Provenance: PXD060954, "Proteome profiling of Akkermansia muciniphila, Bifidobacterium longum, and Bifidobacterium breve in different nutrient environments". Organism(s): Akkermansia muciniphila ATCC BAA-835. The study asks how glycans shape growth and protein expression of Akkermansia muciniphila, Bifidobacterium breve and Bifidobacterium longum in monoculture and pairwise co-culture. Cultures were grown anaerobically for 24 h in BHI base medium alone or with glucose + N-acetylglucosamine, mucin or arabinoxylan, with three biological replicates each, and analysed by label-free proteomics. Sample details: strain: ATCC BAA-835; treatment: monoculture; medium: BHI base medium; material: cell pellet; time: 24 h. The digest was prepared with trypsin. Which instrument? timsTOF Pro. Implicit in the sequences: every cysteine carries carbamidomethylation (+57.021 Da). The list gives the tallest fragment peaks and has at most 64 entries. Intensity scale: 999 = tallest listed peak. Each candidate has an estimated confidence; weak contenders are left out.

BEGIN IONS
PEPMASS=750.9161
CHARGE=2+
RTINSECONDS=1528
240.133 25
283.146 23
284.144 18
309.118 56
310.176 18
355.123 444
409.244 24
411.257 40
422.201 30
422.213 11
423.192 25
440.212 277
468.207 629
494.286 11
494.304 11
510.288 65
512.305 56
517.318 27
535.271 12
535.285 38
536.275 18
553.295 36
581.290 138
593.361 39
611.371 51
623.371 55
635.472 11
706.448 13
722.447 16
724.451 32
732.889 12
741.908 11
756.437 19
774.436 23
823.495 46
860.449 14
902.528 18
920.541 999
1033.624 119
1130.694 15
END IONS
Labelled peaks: y2+ = 310.176 | b4+ = 355.123 | y3+ = 409.244 | int(LPTV) = 411.257 | a5+ = 440.212 | b5+ = 468.207 | y4+ = 510.288 | int(PTVIT) = 512.305 | y9++ = 517.318 | a6+ = 553.295 | b6+ = 581.290 | int(PTVITV) = 611.371 | y5+ = 623.371 | y6+ = 722.447 | precursor-H2O++ = 741.908 | y7+ = 823.495 | b9-H2O+ = 860.449 | y8-H2O+ = 902.528 | y8+ = 920.541 | y9+ = 1033.624
Best match: [Gln->pyro-Glu]-QAGDLLPTVITVYK
Probability: 0.99
Could also be: nothing close
Chemical formula: C70H113N15O21; Backbone bonds with an ion: 9 of 13; Source protein: Large ribosomal subunit protein uL11 (rplK, B2UQY6); Residues: 49-62; Observed mass: 1499.818 Da; Order taken from the database: Q1-D4, Y13-K14